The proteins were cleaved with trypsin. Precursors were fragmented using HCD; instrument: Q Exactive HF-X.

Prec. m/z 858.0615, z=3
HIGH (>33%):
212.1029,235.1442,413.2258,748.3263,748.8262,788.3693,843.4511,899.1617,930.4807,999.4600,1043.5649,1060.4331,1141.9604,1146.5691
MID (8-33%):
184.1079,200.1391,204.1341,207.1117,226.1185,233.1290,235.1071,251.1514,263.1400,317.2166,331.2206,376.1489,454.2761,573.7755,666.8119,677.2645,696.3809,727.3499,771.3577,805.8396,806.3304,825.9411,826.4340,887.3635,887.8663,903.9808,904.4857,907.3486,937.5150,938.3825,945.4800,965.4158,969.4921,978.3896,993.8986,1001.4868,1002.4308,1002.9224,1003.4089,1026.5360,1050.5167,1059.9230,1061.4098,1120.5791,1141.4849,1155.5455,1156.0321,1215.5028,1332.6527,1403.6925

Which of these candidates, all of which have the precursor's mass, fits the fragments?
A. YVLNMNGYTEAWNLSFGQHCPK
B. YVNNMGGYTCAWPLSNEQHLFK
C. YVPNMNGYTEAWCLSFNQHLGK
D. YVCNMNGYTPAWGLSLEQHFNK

C, YVPNMNGYTEAWCLSFNQHLGK.

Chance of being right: 0.99
Interpreted peaks: 204.13 [y2], 235.14 [a2], 263.14 [b2], 317.22 [y3], 454.28 [y4], 696.38 [y6], 826.43 [y7-NH3], 843.45 [y7], 930.48 [y8], 1026.54 [y9-NH3], 1043.56 [y9], 1146.57 [y10], 1332.65 [y11], 1403.69 [y12]